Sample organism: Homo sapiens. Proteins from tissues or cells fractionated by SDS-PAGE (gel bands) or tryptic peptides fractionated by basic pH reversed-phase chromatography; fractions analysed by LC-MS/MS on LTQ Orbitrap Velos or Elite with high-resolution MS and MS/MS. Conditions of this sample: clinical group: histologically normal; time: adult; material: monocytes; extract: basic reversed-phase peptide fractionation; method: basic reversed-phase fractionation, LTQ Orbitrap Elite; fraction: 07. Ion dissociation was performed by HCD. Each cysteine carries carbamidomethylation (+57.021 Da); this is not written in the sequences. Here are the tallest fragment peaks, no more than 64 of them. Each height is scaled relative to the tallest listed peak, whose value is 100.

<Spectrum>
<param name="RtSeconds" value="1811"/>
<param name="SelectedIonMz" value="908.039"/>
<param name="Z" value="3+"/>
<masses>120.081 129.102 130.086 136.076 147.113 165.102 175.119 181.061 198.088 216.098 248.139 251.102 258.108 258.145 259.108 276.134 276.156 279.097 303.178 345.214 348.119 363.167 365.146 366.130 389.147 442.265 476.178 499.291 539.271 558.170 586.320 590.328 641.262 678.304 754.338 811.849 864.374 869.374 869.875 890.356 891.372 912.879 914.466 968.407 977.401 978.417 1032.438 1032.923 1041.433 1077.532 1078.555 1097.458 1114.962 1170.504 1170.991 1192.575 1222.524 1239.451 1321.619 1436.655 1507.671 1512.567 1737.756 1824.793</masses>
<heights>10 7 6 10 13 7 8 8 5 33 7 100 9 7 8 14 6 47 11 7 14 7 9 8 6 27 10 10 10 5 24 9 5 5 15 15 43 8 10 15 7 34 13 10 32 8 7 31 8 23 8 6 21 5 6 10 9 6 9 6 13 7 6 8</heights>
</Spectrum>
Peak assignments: 147.113 [y1 +K] | 345.214 [y3 +PT] | 442.265 [y4 +P] | 499.291 [y5 +G] | 586.320 [y6 +S] | 914.466 [y9 +GRD] | 1077.532 [y10 +Y] | 539.271 [y10^2] | 1192.575 [y11 +D] | 1321.619 [y12 +E] | 1507.671 [y14 +AD] | 754.338 [y14^2] | 811.849 [y15^2 +D] | 869.374 [y16^2 +D] | 912.879 [y17^2 +S] | 977.401 [y18^2 +E] | 1041.433 [y19^2 +Q] | 1114.962 [y20^2 +F] | 1222.524 [y22^2 +SQ] | 279.097 [b2 +DY] | 366.130 [b3 +S] | 641.262 [b5 +QF] | 129.102 [y1-H2O] | 130.086 [y1-NH3] | 968.407 [y18-H2O^2] | 1032.438 [y19-H2O^2] | 1032.923 [y19-NH3^2] | 348.119 [b3-H2O] | 476.178 [b4-H2O] | 251.102 [a2] | 198.088 [SQ-H2O internal] | 216.098 [SQ internal] | 248.139 [QF-CO internal] | 258.108 [QE internal] | 276.134 [QF internal] | 363.167 [SQF internal] | 120.081 [immonium F] | 136.076 [immonium Y] | 869.875 [y16^2 iso1]
Peptide: DYSQFQESDDADEDYGRDSGPPTK
How sure: very high
Chemical formula: C113H160N30O49; Backbone bonds with an ion: 18 of 23; From protein: Nuclear ubiquitous casein and cyclin-dependent kinase substrate 1 (NUCKS1, Q9H1E3); Organism: Homo sapiens; Precursor neutral mass: 2721.095 Da; Stretches of unproven order: D1-Y2, A11-D12, G16-D18, P22-T23